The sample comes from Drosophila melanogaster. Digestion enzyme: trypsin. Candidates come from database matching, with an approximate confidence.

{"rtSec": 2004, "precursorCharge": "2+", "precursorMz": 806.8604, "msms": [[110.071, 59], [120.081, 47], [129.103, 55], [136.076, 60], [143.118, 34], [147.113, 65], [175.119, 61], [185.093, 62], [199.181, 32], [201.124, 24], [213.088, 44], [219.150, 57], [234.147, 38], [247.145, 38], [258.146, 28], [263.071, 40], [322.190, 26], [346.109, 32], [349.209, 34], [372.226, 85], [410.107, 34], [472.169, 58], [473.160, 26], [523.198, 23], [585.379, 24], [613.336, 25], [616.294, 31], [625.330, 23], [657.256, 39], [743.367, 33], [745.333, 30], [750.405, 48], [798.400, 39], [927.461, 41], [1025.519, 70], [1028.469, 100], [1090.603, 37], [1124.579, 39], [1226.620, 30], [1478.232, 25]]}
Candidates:
1. DPSGDLPWEEDPAGK (confidence 0.99)
Mods: none; Chemical formula: C70H101N17O27; Theoretical neutral mass: 1611.7053 Da; Precursor mass error: +0.6 ppm; Intensity explained: 35%; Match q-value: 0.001; Neutral mass: 1611.706 Da; Order taken from the database: D1-P2, S3-D5, P7-W8, E10-D11, P12-G14
Fragment annotation: 129.103 (y1-H2O), 147.113 (y1), 185.093 (a2), 213.088 (b2), 258.146 (y3-NH3), 372.226 (y4), 472.169 (b5), 616.294 (y6), 657.256 (int PWEED), 745.333 (y7), 1028.469 (y9)